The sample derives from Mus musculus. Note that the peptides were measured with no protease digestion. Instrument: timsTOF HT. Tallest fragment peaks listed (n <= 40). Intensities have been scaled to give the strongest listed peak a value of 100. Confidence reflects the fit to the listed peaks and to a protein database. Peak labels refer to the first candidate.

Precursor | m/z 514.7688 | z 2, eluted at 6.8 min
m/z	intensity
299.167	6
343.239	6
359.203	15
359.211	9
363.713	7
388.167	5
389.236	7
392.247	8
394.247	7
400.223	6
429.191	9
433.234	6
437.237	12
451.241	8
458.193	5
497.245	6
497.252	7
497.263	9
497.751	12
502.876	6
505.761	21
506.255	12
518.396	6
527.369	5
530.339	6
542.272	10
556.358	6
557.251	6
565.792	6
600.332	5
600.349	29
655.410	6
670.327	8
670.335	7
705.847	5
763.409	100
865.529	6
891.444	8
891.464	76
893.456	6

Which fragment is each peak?
359.203: y3+, 429.191: b3+, 437.237: y7-H2O++, 505.761: precursor-H2O++, 506.255: precursor-NH3++, 542.272: b4+, 600.349: y5+, 670.327: b5+, 763.409: y6+, 891.464: y7+

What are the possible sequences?
#1 HQYLQPSR: confident

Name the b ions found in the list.
b3, b4 and b5.